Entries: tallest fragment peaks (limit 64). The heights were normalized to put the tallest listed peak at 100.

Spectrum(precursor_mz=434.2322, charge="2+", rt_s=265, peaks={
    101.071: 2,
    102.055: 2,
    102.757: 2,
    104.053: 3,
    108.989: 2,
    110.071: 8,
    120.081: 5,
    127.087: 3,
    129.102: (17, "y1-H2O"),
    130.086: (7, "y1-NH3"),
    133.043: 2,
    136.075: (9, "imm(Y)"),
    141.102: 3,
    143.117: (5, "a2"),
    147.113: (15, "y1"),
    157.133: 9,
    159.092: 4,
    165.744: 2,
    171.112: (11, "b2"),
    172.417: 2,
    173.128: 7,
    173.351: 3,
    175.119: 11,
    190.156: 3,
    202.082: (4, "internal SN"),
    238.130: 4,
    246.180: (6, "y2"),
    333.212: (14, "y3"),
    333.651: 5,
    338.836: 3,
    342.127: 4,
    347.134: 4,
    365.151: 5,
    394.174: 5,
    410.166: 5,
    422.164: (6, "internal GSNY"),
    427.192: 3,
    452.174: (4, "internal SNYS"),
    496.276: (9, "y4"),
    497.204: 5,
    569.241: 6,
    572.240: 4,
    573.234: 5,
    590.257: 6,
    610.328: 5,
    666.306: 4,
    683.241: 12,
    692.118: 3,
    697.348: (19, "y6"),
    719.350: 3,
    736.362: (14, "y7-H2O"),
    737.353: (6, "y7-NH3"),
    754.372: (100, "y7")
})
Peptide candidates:
1) IGSNYSVK | very strong, 99%
PTMs: none | Molecular formula: C38H62N10O13 | Explained intensity: 60% | Bond coverage: 6 of 7 | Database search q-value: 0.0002

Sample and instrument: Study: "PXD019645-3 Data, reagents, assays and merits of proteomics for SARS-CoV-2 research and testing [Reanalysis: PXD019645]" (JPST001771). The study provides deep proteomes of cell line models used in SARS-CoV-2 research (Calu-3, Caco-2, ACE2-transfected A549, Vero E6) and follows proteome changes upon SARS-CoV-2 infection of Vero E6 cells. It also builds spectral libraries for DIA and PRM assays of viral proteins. Sample details: material: cells. The digest was prepared with trypsin. Instrument | Orbitrap Fusion Lumos.